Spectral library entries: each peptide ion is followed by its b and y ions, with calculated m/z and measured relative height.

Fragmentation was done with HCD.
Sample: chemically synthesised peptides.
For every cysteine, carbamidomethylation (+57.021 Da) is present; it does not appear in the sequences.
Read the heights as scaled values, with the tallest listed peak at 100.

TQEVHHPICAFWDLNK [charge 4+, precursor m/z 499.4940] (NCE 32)
147.113 [25](y1+) 230.114 [28](b2+) 245.137 [3](y4++) 261.156 [51](y2+) 338.177 [9](y5++) 359.156 [11](b3+) 366.675 [7](b6++) 368.175 [7](b9+++)
374.240 [38](y3+) 411.711 [2](y6++) 415.201 [12](b7++) 471.743 [48](b8++) 489.267 [87](y4+) 551.759 [100](b9++) 587.277 [75](b10++) 595.283 [8](b5+)
660.811 [8](b11++) 675.346 [84](y5+) 732.342 [34](b6+) 822.414 [7](y6+) 942.479 [7](b8+) 1102.510 [3](b9+) 1173.547 [5](b10+)

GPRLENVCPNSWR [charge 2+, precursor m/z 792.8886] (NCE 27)
175.119 [100](y1+) 311.183 [30](b3+) 553.309 [73](b5+) 659.326 [57](y5+) 715.852 [38](y11++) 819.357 [47](y6+) 918.425 [33](y7+) 926.451 [48](b8+)
1032.468 [84](y8+) 1161.511 [47](y9+) 1274.595 [38](y10+) 1410.658 [39](b12+)

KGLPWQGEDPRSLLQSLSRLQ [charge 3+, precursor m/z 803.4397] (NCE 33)
147.076 [1](y1+) 186.124 [1](b2+) 260.160 [1](y2+) 299.208 [4](b3+) 396.261 [1](b4+) 416.262 [1](y3+) 503.294 [1](y4+) 582.340 [1](b5+)
616.378 [1](y5+) 632.825 [1](b11++) 650.888 [1](y11++) 699.415 [100](y12++) 703.410 [1](y6+) 710.398 [1](b6+) 756.928 [1](y13++) 767.420 [1](b7+)
789.425 [1](b14++) 821.450 [1](y14++) 831.468 [1](y7+) 849.960 [1](y15++) 853.455 [1](b15++) 896.462 [1](b8+) 896.971 [1](b16++) 913.990 [1](y16++)
944.552 [1](y8+) 953.513 [1](b17++) 997.029 [1](b18++) 1007.029 [1](y17++) 1011.489 [13](b9+) 1055.556 [5](y18++) 1057.636 [1](y9+) 1112.098 [1](y19++)
1140.608 [1](y20++) 1144.668 [1](y10+) 1397.822 [1](y12+)

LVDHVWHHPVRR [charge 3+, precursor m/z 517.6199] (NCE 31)
175.119 [16](y1+) 213.160 [10](b2+) 233.126 [1](b4++) 264.174 [13](y4++) 328.187 [3](b3+) 332.704 [11](y5++) 401.233 [5](y6++) 430.288 [1](y3+)
444.230 [1](b7++) 465.246 [6](b4+) 494.273 [31](y7++) 512.759 [4](b8++) 527.341 [25](y4+) 543.807 [31](y8++) 561.286 [1](b9++) 564.314 [6](b5+)
612.336 [47](y9++) 664.400 [2](y5+) 669.850 [100](y10++) 688.870 [4](b11++) 719.384 [21](y11++) 750.393 [2](b6+) 801.459 [1](y6+) 887.452 [7](b7+)
1024.511 [1](b8+)

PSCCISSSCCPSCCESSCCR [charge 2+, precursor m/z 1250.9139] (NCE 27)
335.150 [14](y2+) 505.153 [17](b4+) 582.212 [14](y4+) 618.237 [28](b5+) 669.244 [27](y5+) 705.269 [24](b6+) 1118.348 [14](y8+) 1205.380 [28](y9+)
1302.433 [100](y10+) 1462.464 [34](y11+) 1622.494 [28](y12+) 1709.526 [27](y13+) 1796.558 [28](y14+) 1832.583 [18](b15+) 1883.590 [46](y15+)

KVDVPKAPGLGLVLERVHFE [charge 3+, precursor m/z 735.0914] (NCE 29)
148.060 [11](y1+) 228.171 [8](b2+) 295.129 [31](y2+) 343.198 [17](b3+) 344.182 [3](y5++) 432.188 [14](y3+) 442.266 [49](b4+) 465.246 [7](y7++)
503.308 [4](b10++) 514.780 [10](y8++) 531.256 [2](y4+) 531.819 [5](b11++) 539.319 [3](b5+) 571.322 [5](y9++) 588.361 [23](b12++) 599.833 [6](y10++)
637.895 [17](b13++) 656.375 [2](y11++) 667.414 [3](b6+) 684.885 [1](y12++) 687.357 [8](y5+) 694.437 [3](b14++) 733.412 [34](y13++) 738.451 [9](b7+)
768.930 [15](y14++) 816.400 [21](y6+) 832.978 [6](y15++) 837.009 [8](b16++) 881.504 [100](y16++) 886.543 [22](b17++) 929.484 [38](y7+) 931.038 [12](y17++)
955.073 [36](b18++) 988.552 [21](y18++) 1005.609 [3](b10+) 1028.552 [25](y8+) 1038.086 [11](y19++) 1062.631 [3](b11+) 1141.636 [4](y9+) 1175.715 [3](b12+)
1198.658 [11](y10+) 1465.816 [6](y13+)

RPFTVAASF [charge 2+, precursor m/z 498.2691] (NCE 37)
166.086 [100](y1+) 253.118 [49](y2+) 254.161 [2](b2+) 301.176 [1](b5++) 336.695 [3](b6++) 401.230 [2](b3+) 415.730 [1](b8++) 502.277 [14](b4+)
601.346 [33](b5+) 672.383 [63](b6+) 743.420 [46](b7+) 830.452 [17](b8+)

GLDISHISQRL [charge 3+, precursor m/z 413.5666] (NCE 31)
132.102 [5](y1+) 171.113 [19](b2+) 286.140 [3](b3+) 377.222 [45](y6++) 416.262 [8](y3+) 420.738 [36](y7++) 477.280 [11](y8++) 503.294 [100](y4+)
534.793 [38](y9++) 616.378 [85](y5+) 753.437 [23](y6+) 823.431 [5](b8+) 840.469 [48](y7+)

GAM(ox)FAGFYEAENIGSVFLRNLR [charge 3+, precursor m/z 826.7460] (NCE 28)
175.119 [5](y1+) 276.101 [22](b3+) 423.170 [7](b4+) 494.207 [14](b5+) 644.878 [3](y11++) 709.399 [4](y12++) 744.918 [7](y13++) 809.439 [18](y14++)
890.971 [31](y15++) 964.505 [18](y16++) 993.016 [100](y17++) 1028.534 [55](y18++) 1102.068 [43](y19++)

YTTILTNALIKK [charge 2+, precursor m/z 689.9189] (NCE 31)
147.113 [20](y1+) 265.118 [29](b2+) 275.208 [26](y2+) 366.166 [14](b3+) 388.292 [12](y3+) 450.797 [10](y8++) 479.250 [7](b4+) 501.376 [8](y4+)
507.340 [7](y9++) 557.863 [34](y10++) 572.413 [6](y5+) 592.334 [2](b5+) 608.387 [21](y11++) 686.456 [18](y6+) 693.382 [1](b6+) 787.504 [72](y7+)
878.462 [3](b8+) 900.588 [100](y8+) 991.546 [5](b9+) 1013.672 [32](y9+) 1104.630 [4](b10+) 1114.719 [51](y10+) 1215.767 [7](y11+)

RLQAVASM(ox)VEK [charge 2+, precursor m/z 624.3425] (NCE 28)
147.113 [100](y1+) 270.192 [3](b2+) 276.155 [90](y2+) 284.682 [6](b5++) 320.200 [13](b6++) 363.716 [14](b7++) 375.224 [37](y3+) 398.251 [11](b3+)
437.234 [21](b8++) 469.288 [10](b4+) 486.768 [12](b9++) 522.259 [7](y4+) 546.292 [3](y10++) 551.290 [5](b10++) 568.357 [60](b5+) 609.291 [16](y5+)
639.394 [75](b6+) 680.328 [18](y6+) 726.426 [45](b7+) 779.397 [3](y7+) 850.434 [6](y8+) 873.461 [97](b8+) 972.530 [64](b9+) 978.492 [3](y9+)
1091.577 [6](y10+) 1101.572 [81](b10+)

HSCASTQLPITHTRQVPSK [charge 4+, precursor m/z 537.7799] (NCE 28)
147.113 [4](y1+) 225.098 [3](b2+) 272.103 [1](b5++) 322.626 [1](b6++) 331.198 [6](y3+) 385.129 [2](b3+) 386.656 [2](b7++) 421.910 [22](y11+++)
443.198 [3](b8++) 456.166 [5](b4+) 459.605 [1](y12+++) 476.770 [1](y8++) 527.294 [8](y9++) 543.198 [6](b5+) 583.836 [4](y10++) 632.362 [100](y11++)
644.246 [1](b6+) 668.002 [7](b18+++) 688.904 [13](y12++) 752.933 [4](y13++) 772.304 [22](b7+) 803.457 [1](y14++) 885.388 [4](b8+) 952.532 [1](y8+)
1053.580 [1](y9+)

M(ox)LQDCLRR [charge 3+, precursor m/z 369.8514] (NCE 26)
166.114 [1](y2++) 175.119 [16](y1+) 222.656 [2](y3++) 261.127 [3](b2+) 302.671 [68](y4++) 331.220 [1](y2+) 360.185 [36](y5++) 424.214 [100](y6++)
444.304 [1](y3+) 480.756 [61](y7++) 604.335 [1](y4+) 719.362 [1](y5+)

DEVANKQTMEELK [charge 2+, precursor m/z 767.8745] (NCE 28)
147.113 [39](y1+) 245.077 [100](b2+) 260.197 [51](y2+) 344.145 [60](b3+) 389.239 [15](y3+) 415.182 [22](b4+) 503.766 [6](y8++) 518.282 [15](y4+)
529.225 [7](b5+) 560.787 [18](y9++) 573.758 [9](b10++) 596.306 [54](y10++) 638.280 [8](b11++) 645.840 [72](y11++) 649.323 [14](y5+) 657.320 [6](b6+)
694.822 [2](b12++) 710.361 [36](y12++) 750.370 [41](y6+) 785.379 [12](b7+) 878.429 [41](y7+) 886.427 [8](b8+) 1006.524 [25](y8+) 1017.467 [8](b9+)
1120.567 [39](y9+) 1146.510 [7](b10+) 1191.604 [38](y10+) 1275.552 [14](b11+) 1290.672 [4](y11+) 1388.636 [5](b12+)